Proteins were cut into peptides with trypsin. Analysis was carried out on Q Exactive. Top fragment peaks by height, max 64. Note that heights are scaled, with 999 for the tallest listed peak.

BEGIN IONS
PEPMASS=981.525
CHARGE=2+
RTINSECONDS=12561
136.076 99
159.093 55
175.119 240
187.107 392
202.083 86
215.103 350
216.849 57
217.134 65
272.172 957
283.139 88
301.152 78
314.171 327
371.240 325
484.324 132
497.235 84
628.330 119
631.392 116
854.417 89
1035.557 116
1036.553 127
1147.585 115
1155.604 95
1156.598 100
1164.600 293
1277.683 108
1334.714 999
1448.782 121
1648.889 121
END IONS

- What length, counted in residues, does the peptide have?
  17 residues long.

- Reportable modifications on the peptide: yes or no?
  No, nothing to report.

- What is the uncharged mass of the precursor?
  By the relation M = (m/z − 1.00728) × 2, M is 1961.035 Da.

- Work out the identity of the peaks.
  y1 175.119, y2 272.172, y3 371.240, y4 484.324, y5 631.392, y8 1035.557, y9 1164.600, y10 1277.683, y11 1334.714, b2 215.103, b3 314.171, b6 628.330, y9-NH3 1147.585, b5-H2O 497.235, a2 187.107, int SN 202.083, int VSN-H2O 283.139, int VSN 301.152, y8 M+1 1036.553

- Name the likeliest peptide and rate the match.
  DVVSNIGLEQEFFLVPR - 0.90